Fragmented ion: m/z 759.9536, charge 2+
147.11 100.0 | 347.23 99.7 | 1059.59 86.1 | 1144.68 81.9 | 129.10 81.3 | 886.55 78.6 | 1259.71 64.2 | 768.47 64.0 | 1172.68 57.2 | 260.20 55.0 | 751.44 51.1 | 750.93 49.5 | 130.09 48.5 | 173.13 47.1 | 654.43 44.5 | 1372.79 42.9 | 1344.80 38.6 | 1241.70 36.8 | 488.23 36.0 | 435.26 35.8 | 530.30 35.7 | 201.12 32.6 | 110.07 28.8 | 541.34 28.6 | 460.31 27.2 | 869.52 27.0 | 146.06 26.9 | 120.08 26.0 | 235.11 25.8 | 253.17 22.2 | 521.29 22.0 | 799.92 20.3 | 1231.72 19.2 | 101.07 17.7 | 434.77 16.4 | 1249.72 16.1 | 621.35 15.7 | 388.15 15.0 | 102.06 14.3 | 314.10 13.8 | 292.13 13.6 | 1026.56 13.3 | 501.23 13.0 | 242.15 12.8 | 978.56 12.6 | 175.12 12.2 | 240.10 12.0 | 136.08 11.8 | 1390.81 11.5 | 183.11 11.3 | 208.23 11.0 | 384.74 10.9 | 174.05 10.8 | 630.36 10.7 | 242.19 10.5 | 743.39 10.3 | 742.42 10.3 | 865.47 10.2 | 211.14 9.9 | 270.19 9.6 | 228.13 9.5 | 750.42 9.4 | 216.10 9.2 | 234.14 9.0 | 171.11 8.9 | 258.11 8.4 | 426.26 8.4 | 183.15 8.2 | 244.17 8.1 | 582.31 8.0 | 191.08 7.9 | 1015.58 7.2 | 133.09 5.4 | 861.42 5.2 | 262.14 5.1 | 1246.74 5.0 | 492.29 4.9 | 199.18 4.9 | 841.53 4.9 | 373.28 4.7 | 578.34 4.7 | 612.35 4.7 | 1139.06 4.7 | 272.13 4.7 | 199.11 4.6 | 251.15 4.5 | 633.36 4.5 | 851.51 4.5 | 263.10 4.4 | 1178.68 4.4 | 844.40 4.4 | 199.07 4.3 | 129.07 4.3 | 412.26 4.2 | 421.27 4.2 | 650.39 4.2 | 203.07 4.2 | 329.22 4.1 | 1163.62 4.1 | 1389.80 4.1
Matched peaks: y1 147.11 | y2 260.20 | y3 347.23 | y4 460.31 | y5 650.39 | y6 751.44 | y7 865.47 | y8 978.56 | y10 1178.68 | y11 1249.72 | b2 270.19 | b5 541.34 | b6 654.43 | b7 768.47 | b7++ 384.74 | b8 869.52 | b8++ 435.26 | b9 1059.59 | b9++ 530.30 | b10 1172.68 | b11 1259.71 | b11++ 630.36 | b12 1372.79 | y1-H2O 129.10 | y1-NH3 130.09 | y2-H2O 242.19 | y3-H2O 329.22 | y5-NH3 633.36 | b2-NH3 253.17 | b8-H2O 851.51 | b8-H2O++ 426.26 | b9-H2O++ 521.29 | b11-H2O 1241.70 | b11-H2O++ 621.35 | a8 841.53 | a10 1144.68 | a11 1231.72 | a12 1344.80 | int SI-CO 173.13 | int SI-H2O 183.11 | int SI 201.12 | int NT 216.10 | int LN 228.13 | int TW[+3.9949] 292.13
Sequences that fit:
* LRASILNTW[+3.9949]ISLK: high
Chemical formula: C69H119N19O19 | Calculated monoisotopic mass: 1517.8930 Da | Precursor error: -0.2 ppm | Backbone bonds with an ion: 10 of 12 | Protein's organism: Homo sapiens

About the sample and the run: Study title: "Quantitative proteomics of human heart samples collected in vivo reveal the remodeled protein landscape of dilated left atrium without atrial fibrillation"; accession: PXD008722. Sample origin: Homo sapiens. Conditions of this sample: material: right atrium biopsy; clinical group: mitral valve regurgitation; fraction: 7. Proteolytic enzyme: trypsin. Mass spectrometer Q Exactive, fragmentation HCD.